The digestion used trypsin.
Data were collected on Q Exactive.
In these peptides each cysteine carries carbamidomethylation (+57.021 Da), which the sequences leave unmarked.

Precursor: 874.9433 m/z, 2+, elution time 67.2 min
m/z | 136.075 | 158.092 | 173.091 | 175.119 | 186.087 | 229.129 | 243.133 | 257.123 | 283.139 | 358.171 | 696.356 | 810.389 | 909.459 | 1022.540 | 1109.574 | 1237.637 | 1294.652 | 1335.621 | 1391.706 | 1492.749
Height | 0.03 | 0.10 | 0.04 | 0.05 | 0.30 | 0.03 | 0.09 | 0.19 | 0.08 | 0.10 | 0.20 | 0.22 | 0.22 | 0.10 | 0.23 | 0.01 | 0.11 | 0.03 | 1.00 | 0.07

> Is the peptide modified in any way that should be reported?
Nope.

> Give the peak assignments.
y1 +R = 175.119; y6 = 810.389; y7 +V = 909.459; y8 +L = 1022.540; y9 +S = 1109.574; y10 +Q = 1237.637; y11 +G = 1294.652; y12 +P = 1391.706; y12(2+) = 696.356; y13 +T = 1492.749; b2 +NA = 186.087; b3 +A = 257.123; b4 +T = 358.171; a2 = 158.092; a3 = 229.129; int(AT) = 173.091; int(PGQ) = 283.139; immonium Y = 136.075

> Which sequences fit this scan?
* NAATPGQSLVCQYLAR (secure)

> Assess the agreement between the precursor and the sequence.
The error is +2.6 ppm, given a calculated m/z of 874.9411.

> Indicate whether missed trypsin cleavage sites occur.
It has none.

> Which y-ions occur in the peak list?
y1, y6, y7, y8, y9, y10, y11, y12 and y13.